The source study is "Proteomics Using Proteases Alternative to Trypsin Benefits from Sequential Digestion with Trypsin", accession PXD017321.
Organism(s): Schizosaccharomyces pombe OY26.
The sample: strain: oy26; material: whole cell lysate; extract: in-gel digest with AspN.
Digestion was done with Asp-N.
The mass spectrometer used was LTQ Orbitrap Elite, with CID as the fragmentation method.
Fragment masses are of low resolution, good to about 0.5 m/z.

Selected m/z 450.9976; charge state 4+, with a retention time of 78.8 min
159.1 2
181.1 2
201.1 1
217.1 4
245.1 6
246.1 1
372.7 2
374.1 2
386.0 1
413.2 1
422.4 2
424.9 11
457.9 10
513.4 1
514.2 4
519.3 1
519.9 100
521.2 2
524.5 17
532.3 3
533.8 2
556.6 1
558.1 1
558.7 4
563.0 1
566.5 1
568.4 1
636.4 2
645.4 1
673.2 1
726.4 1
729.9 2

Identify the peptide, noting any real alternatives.
DEWVRPELMISAKKV, 99%

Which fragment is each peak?
a2: 217.1
b2: 245.1
y3: 374.1
y11+++: 424.9
y12+++: 457.9
y13+++: 519.9
y5: 532.3
y10++: 558.7

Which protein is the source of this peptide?
Fumarate hydratase, mitochondrial (fum1, O94552), residues 506 to 520.

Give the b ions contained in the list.
b2.